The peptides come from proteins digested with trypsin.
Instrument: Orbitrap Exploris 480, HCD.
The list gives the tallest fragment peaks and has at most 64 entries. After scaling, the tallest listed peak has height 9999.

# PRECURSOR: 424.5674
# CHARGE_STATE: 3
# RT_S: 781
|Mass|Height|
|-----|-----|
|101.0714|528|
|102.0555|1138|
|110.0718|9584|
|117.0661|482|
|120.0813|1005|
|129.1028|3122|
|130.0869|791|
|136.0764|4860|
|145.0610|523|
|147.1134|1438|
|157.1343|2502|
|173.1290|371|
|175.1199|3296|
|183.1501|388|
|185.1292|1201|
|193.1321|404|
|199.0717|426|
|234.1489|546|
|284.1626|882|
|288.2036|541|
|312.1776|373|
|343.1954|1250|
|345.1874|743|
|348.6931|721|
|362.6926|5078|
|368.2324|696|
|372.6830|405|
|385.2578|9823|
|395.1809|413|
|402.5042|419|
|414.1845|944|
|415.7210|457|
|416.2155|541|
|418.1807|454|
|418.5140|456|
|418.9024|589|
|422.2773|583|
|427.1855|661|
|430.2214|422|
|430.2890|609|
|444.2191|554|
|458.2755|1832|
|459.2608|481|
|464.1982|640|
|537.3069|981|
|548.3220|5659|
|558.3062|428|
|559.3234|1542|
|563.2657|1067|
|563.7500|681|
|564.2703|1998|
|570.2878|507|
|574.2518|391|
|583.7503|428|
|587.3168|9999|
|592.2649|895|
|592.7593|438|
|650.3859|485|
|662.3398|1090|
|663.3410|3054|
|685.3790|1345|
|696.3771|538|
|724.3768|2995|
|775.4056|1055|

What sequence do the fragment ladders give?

Given a precursor m/z of 424.5674 and a charge of 3+, the neutral mass equals 1270.680 Da.

Start at 19.018 (water plus a proton) and follow the y series from the C-terminus:
y1 175.1199: +156.1021 = R
y2 288.2036: +113.0837 = L/I
y3 385.2578: +97.0542 = P
y4 548.3220: +163.0642 = Y
y5 685.3790: +137.0570 = H
What is left from the last y ion to MH+: 586.31 = unidentified residues

b ions read from the N-terminal end; the starting point is a proton (1.007):
b 345.1874: +344.1801 = unidentified residues
b 458.2755: +113.0881 = L/I
b 587.3168: +129.0413 = E
b 724.3768: +137.0600 = H

These singly charged ions give only part of the sequence: <gap 344.1801>LEHYPLR. L is written for L/I.

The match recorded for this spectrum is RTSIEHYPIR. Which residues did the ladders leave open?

344.1801 = RTS (calculated 344.181)
The whole peptide comes to 1270.678 Da, against 1270.680 measured.

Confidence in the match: very strong
Ion assignments:
102.0555	E immonium
110.0718	H immonium
136.0764	Y immonium
175.1199	y1
193.1321	y3(2+)
288.2036	y2
343.1954	y5(2+)
345.1874	b3
362.6926	b6(2+)
368.2324	y3-17
385.2578	y3
444.2191	b7(2+)
458.2755	b4
548.3220	y4
558.3062	y9(2+)
559.3234	a5
570.2878	b5-17
587.3168	b5
685.3790	y5
696.3771	a6
724.3768	b6